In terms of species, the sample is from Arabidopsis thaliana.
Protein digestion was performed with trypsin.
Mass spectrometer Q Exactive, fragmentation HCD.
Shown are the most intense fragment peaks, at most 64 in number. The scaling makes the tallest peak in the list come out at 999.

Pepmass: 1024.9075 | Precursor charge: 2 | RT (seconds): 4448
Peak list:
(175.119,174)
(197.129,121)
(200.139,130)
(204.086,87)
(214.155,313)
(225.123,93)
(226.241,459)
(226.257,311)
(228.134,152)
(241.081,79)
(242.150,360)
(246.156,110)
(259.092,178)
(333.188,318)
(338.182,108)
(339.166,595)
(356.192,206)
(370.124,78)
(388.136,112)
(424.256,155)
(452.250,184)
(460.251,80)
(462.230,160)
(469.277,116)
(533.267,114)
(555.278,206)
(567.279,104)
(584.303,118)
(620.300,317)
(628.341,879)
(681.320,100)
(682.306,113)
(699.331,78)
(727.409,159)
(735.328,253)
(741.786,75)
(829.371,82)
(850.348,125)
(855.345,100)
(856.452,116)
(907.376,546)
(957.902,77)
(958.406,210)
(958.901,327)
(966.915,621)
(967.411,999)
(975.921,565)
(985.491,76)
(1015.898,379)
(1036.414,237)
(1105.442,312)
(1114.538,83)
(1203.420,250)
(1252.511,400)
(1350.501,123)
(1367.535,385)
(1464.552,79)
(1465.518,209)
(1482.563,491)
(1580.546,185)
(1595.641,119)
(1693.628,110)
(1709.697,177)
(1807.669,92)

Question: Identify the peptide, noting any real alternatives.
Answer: {"QLNLDDFS[+79.9663]EGDDSAESAR": "99%"}

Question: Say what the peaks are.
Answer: 175.119 y(1), 246.156 y(2), 333.188 y(3), 462.230 y(4), 533.267 y(5), 620.300 y(6), 735.328 y(7), 850.348 y(8), 907.376 y(9), 1036.414 y(10), 1203.420 y(11), 1465.518 y(13), 1580.546 y(14), 1693.628 y(15), 1807.669 y(16), 242.150 b(2), 356.192 b(3), 469.277 b(4), 584.303 b(5), 699.331 b(6), 1105.442 y(11)-98, 1252.511 y(12)-98, 1367.535 y(13)-98, 1482.563 y(14)-98, 741.786 y(14)-98^2+, 1595.641 y(15)-98, 1709.697 y(16)-98, 855.345 y(16)-98^2+, 225.123 b(2)-17, 338.182 b(3)-18, 339.166 b(3)-17, 452.250 b(4)-17, 567.279 b(5)-17, 681.320 b(6)-18, 682.306 b(6)-17, 829.371 b(7)-17, 214.155 a(2), 975.921 prec-98^2+, 1015.898 prec-18^2+, 200.139 internal-LN-28, 228.134 internal-LN

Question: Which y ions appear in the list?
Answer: y1, y2, y3, y4, y5, y6, y7, y8, y9, y10, y11, y13, y14, y15 and y16.

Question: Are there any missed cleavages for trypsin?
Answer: None present.

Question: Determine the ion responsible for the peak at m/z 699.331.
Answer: That's b(6) at m/z 699.331, in other words the first 6 residues (QLNLDD), charge 1+.

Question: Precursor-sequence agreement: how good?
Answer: A theoretical m/z of 1024.9077 puts the error at -0.2 ppm.